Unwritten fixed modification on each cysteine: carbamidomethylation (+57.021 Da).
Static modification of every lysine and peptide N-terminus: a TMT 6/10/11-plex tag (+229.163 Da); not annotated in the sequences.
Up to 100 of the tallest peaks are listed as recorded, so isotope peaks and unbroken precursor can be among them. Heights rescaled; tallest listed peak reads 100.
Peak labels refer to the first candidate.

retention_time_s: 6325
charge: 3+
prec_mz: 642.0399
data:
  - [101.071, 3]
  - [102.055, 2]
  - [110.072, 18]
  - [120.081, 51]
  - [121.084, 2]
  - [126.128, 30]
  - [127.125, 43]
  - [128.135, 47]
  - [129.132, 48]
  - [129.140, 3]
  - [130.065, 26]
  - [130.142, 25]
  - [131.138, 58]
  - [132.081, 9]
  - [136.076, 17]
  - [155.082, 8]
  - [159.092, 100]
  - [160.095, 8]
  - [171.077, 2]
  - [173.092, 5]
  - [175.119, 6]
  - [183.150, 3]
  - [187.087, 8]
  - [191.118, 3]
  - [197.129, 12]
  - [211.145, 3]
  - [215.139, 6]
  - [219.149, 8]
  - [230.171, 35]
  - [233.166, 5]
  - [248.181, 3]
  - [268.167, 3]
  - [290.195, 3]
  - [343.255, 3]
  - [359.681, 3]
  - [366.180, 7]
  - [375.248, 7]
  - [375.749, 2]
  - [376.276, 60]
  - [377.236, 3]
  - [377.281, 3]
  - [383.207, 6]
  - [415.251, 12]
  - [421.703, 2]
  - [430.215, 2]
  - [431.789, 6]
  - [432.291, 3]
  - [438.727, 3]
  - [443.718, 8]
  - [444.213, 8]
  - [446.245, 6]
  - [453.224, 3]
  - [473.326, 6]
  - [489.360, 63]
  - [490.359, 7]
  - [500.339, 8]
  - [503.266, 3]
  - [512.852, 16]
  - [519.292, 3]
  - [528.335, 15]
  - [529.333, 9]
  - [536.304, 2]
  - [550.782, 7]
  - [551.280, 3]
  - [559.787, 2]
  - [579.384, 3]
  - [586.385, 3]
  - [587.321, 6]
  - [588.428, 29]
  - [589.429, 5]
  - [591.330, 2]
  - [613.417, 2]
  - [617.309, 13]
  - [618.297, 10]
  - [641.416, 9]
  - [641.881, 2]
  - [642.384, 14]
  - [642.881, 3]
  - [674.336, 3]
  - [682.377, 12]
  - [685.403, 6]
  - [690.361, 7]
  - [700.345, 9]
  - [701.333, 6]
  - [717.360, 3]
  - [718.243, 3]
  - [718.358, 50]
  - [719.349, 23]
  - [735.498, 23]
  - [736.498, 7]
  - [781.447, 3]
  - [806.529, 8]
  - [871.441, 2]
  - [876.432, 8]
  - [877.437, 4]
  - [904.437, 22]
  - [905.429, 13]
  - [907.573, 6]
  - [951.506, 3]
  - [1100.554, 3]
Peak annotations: [(376.276, "y(1)"), (489.360, "y(2)"), (588.428, "y(3)"), (735.498, "y(4)"), (806.529, "y(5)"), (907.573, "y(6)"), (446.245, "b(2)"), (503.266, "b(3)"), (617.309, "b(4)"), (718.358, "b(5)"), (904.437, "b(6)"), (700.345, "b(5)-H2O"), (701.333, "b(5)-NH3"), (1100.554, "b(8)-H2O"), (690.361, "a(5)"), (155.082, "TA-H2O internal"), (173.092, "TA internal"), (197.129, "LT-H2O internal"), (215.139, "LT internal"), (102.055, "immonium E"), (120.081, "immonium F"), (159.092, "immonium W"), (230.171, "whole tag"), (126.128, "tag reporter"), (127.125, "tag reporter"), (128.135, "tag reporter"), (129.132, "tag reporter"), (129.140, "tag reporter"), (130.142, "tag reporter"), (131.138, "tag reporter"), (121.084, "immonium F iso1"), (160.095, "immonium W iso1"), (377.281, "y(1) iso1"), (490.359, "y(2) iso1"), (589.429, "y(3) iso1"), (736.498, "y(4) iso1")]
Best hit: SEGNTWLTAFVLK, probability 99%
Modified residues: only the fixed ones
Precursor mass error: +5.6 ppm
Share of listed intensity explained: 67%
Bond coverage: 11 of 12
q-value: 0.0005
Stretches of unproven order: S1-E2

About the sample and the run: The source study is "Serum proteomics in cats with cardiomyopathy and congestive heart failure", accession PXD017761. Species: Felis catus. Experimental condition: material: serum. Proteolysis was carried out with trypsin. Analysis was carried out on Q Exactive.